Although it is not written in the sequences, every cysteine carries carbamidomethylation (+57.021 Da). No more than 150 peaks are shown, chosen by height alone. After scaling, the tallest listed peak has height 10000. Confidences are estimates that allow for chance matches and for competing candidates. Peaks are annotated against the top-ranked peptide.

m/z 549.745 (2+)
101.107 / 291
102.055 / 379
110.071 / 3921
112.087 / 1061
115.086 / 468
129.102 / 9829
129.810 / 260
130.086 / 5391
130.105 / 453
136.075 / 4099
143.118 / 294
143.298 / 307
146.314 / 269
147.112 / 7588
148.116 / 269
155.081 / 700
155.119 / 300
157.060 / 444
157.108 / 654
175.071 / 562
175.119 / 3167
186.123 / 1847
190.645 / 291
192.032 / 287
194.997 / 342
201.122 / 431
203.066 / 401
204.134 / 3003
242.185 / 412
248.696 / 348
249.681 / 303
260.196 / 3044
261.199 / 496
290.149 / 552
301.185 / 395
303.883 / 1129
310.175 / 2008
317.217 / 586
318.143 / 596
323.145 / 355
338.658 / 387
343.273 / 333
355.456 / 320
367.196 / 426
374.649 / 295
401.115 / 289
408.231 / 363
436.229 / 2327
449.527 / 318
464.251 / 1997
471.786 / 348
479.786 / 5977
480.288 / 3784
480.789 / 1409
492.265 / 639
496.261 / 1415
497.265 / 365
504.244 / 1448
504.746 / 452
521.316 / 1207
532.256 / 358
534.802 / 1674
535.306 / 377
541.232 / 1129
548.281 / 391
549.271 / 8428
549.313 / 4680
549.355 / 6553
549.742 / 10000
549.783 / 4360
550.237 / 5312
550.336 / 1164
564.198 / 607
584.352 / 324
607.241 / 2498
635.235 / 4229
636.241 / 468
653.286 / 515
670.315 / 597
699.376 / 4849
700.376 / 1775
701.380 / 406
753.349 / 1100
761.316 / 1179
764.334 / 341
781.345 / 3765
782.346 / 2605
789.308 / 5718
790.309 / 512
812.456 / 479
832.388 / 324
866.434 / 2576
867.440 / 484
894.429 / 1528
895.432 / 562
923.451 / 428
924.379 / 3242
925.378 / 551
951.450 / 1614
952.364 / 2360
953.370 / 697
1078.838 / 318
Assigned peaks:
549.742 → precursor^2+
129.102 → y1-18
147.112 → y1
789.308 → b7
130.086 → y1-17
635.235 → b5
136.075 → immonium Y
924.379 → a8
607.241 → a5
952.364 → b8
310.175 → y2
464.251 → y4
761.316 → a7
541.232 → precursor-17^2+
112.087 → immonium R-17
953.370 → b8 iso1
564.198 → b4
318.143 → int PGY
925.378 → a8 iso1
790.309 → b7 iso1
636.241 → b5 iso1
130.105 → y1-18 iso1
367.196 → y3
764.334 → y7-18
101.107 → immonium K
148.116 → y1 iso1
Best match: RCSCAPGYK
Certainty: firm
Could also be: n/a
Molecular formula: C44H71N15O14S2; Monoisotopic mass: 1097.4746 Da; Explained intensity: 39%; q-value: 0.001; Protein match: Vitamin K-dependent protein C (PROC, P04070); Position in protein: 159-167; Observed mass: 1097.475 Da; Order not shown by the fragments: R1-C4

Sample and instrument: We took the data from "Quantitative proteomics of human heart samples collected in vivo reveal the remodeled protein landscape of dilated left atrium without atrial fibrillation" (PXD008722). Taxonomy: Homo sapiens. Enzyme: trypsin. MS2 spectra: HCD, acquired on Q Exactive.